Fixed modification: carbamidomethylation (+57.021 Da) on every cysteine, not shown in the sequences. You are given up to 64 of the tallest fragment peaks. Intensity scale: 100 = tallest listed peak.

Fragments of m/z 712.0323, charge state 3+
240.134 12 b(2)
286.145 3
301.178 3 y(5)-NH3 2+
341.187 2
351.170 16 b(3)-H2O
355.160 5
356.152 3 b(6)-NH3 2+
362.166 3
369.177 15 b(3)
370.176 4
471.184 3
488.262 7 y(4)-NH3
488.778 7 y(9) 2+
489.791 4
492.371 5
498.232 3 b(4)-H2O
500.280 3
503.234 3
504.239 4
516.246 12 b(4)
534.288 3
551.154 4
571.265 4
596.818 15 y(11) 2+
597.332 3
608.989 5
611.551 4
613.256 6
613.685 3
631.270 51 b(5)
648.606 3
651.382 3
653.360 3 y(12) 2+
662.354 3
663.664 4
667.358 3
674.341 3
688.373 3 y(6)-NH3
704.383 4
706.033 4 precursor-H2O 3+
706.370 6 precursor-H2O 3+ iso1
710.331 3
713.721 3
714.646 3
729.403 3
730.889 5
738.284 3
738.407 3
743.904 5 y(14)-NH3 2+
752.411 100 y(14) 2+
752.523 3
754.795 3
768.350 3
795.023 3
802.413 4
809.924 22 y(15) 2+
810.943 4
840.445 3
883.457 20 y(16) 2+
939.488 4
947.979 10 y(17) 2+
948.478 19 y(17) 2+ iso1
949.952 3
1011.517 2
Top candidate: [Gln->pyro-Glu]-QKEFDPTITDASLSLSSRR
Estimated confidence: fairly high
Modified residues: cyclisation to pyroglutamate on the N-terminus | Theoretical neutral mass: 2133.0702 Da | Mass error: +2.3 ppm | Bond coverage: 7 of 18 | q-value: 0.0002 | Precursor neutral mass: 2133.075 Da | Order not fixed by the main ion series: Q1-K2, P6-T7, T9-D10, A11-R19

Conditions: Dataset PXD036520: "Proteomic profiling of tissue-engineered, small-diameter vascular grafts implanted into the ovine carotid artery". Sample from Ovis aries. Enzymatic digestion was performed using trypsin. Instrument of acquisition: timsTOF Pro.